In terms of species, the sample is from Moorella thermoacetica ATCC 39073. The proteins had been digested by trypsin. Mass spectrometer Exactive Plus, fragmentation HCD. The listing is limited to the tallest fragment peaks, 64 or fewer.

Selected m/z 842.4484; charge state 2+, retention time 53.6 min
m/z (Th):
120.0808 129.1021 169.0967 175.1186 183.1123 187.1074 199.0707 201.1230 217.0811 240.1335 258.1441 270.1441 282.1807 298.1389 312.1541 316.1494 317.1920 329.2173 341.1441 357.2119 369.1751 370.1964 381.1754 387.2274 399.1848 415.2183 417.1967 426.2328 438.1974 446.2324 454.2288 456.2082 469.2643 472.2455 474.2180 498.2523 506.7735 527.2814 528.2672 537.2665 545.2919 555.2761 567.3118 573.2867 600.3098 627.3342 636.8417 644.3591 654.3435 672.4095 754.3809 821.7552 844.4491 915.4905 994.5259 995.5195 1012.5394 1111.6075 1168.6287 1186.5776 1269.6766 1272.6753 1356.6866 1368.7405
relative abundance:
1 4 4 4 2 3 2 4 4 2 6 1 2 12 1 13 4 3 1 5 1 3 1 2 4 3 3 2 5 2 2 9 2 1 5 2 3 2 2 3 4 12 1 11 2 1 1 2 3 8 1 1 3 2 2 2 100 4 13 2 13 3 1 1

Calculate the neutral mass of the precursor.
Multiplying (m/z − 1.00728) by 2 gives a neutral mass of 1682.882 Da.

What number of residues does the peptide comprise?
17 residues in total.

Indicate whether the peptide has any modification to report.
Negative.

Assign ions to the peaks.
169.10 -> b2-18; 175.12 -> y1; 183.11 -> int VT-18; 187.11 -> b2; 199.07 -> int SE-18; 201.12 -> int VT; 217.08 -> int SE; 240.13 -> int VTG-18; 258.14 -> int VTG; 298.14 -> b3-18; 316.15 -> b3; 317.19 -> y3; 341.14 -> int PAGD; 357.21 -> int VTGV; 415.22 -> b4; 417.20 -> int SEVT; 446.23 -> y4; 454.23 -> int PAGDI; 498.25 -> b5-18; 506.77 -> y10^2; 545.29 -> a6; 555.28 -> b6-18; 567.31 -> int PAGDII; 573.29 -> b6; 654.34 -> b7-18; 844.45 -> y8; 915.49 -> y9; 994.53 -> y10-18; 995.52 -> y10-17; 1012.54 -> y10; 1111.61 -> y11; 1168.63 -> y12; 1269.68 -> y13; 1368.74 -> y14

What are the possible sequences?
VSEVTGVPAGDIIEAAR (99%)
Likely interfering peptide: VRSEQPGIGFDAVKEEYVDM[+15.9949]IK (3+, m/z 842.76): 600.31 -> b5; 754.38 -> b7; 1186.58 -> b11; 1356.69 -> b13